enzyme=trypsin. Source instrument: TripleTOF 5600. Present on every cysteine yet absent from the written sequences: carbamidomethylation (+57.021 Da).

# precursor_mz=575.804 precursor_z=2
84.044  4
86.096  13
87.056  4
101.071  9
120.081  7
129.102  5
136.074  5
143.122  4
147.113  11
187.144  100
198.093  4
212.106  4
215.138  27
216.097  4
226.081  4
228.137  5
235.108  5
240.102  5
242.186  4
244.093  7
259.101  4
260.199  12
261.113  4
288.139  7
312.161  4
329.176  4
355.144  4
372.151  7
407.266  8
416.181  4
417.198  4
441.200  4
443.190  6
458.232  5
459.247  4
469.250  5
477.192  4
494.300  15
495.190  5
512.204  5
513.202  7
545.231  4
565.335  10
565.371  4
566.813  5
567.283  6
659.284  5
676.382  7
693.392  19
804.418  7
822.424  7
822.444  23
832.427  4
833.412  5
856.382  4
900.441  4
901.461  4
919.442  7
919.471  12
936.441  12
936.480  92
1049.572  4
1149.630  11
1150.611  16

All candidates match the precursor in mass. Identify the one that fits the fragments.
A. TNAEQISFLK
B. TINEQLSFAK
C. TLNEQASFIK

Answer: C, TLNEQASFIK. Per candidate, the matched b and y ions number 7 for A, 9 for B and 12 for C.

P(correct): 0.99
What each peak is: y1 147.11; y2 260.20; y3 407.27; y4 494.30; y5 565.34; y6 693.39; y7 822.44; y8 936.48; y9 1049.57; b2 215.14; b3 329.18; b4 458.23; y1-H2O 129.10; y2-H2O 242.19; y6-NH3 676.38; y7-H2O 804.42; y8-NH3 919.44; b3-NH3 312.16; b4-NH3 441.20; a2 187.14; parent-H2O++ 566.81; parent-NH3++ 567.28; parent 1150.61; int NE-CO 216.10; int NE-H2O 226.08; int LN 228.14; int SF 235.11; int NE 244.09; int NEQ 372.15; int EQAS 416.18; int NEQA 443.19; immonium E-H2O 84.04; immonium L/I 86.10; immonium N 87.06; immonium Q 101.07; immonium F 120.08